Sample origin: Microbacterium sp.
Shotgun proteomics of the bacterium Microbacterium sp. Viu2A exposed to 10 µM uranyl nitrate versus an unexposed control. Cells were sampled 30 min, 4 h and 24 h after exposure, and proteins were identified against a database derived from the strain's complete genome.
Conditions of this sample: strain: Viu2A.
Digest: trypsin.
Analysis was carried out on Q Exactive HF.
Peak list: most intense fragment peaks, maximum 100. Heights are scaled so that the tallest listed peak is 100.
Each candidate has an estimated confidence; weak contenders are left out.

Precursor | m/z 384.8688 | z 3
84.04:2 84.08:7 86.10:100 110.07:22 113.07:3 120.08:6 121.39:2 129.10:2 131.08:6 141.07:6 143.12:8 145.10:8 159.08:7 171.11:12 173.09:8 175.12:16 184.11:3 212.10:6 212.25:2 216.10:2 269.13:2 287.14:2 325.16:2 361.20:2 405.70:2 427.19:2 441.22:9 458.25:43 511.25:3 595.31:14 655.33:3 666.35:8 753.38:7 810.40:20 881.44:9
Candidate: IGTAGSAHPWR
Est. probability: 99%
Precursor mass error: +0.8 ppm
Explained intensity: 88%
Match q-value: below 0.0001
Measured neutral mass: 1151.585 Da
Residues whose order the peaks leave open: I1-G2, P9-W10
Peaks accounted for:
- 86.10: imm(L/I)
- 110.07: imm(H)
- 131.08: int GT-28
- 141.07: int GT-18
- 143.12: a2
- 145.10: int TA-28
- 159.08: int GT
- 171.11: b2
- 173.09: int TA
- 175.12: y1
- 216.10: int AGS
- 287.14: int GTAG
- 325.16: y5-17(2+)
- 405.70: y7(2+)
- 441.22: y8(2+)
- 458.25: y3
- 511.25: y10-18(2+)
- 595.31: y4
- 666.35: y5
- 753.38: y6
- 810.40: y7
- 881.44: y8